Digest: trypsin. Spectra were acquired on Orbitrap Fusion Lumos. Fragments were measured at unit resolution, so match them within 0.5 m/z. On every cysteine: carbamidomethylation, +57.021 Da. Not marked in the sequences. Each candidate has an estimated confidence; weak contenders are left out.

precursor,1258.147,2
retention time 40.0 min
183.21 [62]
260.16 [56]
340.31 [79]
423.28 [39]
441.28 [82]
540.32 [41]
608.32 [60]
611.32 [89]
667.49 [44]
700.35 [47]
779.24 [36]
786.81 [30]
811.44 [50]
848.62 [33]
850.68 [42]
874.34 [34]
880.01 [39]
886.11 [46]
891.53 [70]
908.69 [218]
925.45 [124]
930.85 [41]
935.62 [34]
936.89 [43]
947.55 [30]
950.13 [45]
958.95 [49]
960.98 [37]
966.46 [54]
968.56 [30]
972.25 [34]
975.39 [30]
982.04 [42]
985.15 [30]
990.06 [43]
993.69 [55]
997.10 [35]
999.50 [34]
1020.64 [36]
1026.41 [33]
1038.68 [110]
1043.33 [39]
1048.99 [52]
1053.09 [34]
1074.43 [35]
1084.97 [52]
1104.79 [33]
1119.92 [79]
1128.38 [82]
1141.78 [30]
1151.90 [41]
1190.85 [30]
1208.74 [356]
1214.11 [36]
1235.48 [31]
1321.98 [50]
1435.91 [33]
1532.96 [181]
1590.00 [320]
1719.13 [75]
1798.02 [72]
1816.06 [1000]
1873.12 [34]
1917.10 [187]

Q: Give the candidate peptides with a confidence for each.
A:
1. VCPIETPEGPNIGLINSLATYTR	99%

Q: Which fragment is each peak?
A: {"b2": 260.16, "y4": 540.32, "y5": 611.32, "b6": 700.35, "y7": 811.44, "y17++": 908.69, "y8": 925.45, "y18-H2O++": 950.13, "b9-NH3": 966.46, "y9-H2O": 1020.64, "y9": 1038.68, "y11-H2O": 1190.85, "y11": 1208.74, "y12": 1321.98, "y13": 1435.91, "y14": 1532.96, "y15": 1590.00, "y16": 1719.13, "y17-H2O": 1798.02, "y17": 1816.06, "y18": 1917.10}

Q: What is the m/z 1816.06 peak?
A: The peak at m/z 1816.06 is the ion y17, which here means the last 17 residues (PEGPNIGLINSLATYTR), charge 1+.

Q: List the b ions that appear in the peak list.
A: b2 and b6.